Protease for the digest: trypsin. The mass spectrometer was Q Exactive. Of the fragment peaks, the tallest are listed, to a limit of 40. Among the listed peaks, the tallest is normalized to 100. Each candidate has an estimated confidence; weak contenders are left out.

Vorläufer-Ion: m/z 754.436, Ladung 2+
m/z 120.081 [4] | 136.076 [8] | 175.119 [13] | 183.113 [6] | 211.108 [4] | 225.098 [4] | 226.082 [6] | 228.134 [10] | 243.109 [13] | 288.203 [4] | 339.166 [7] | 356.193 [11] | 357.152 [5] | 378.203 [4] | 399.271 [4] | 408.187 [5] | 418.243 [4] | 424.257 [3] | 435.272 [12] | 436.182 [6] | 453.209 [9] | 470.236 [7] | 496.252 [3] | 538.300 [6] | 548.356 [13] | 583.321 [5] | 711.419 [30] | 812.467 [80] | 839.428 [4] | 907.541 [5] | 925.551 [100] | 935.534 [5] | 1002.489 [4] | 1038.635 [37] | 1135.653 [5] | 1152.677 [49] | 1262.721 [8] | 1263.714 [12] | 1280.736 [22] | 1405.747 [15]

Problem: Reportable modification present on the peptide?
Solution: No, none to report.

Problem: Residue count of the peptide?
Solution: It has 12 residues.

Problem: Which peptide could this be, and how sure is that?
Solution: LNQNLLTYLFIR
Est. probability: 0.99
Alternatives: -

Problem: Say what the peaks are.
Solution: 120.081: Imm-F | 136.076: Imm-Y | 175.119: y1 | 211.108: b2-NH3 | 228.134: b2 | 243.109: int(NQ) | 288.203: y2 | 339.166: b3-NH3 | 356.193: b3 | 357.152: int(NQN) | 378.203: int(LTY) | 418.243: y3-NH3 | 435.272: y3 | 453.209: b4-NH3 | 470.236: b4 | 548.356: y4 | 583.321: b5 | 711.419: y5 | 812.467: y6 | 907.541: y7-H2O | 925.551: y7 | 1038.635: y8 | 1135.653: y9-NH3 | 1152.677: y9 | 1262.721: y10-H2O | 1263.714: y10-NH3 | 1280.736: y10

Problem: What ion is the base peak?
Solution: m/z 925.551 is labelled y7, which refers to the last 7 residues (LTYLFIR), charge 1+.

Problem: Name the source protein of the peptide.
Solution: Small ribosomal subunit protein bS6 (rpsF, A0A0B7GR23, Treponema phagedenis), residues 79 to 90.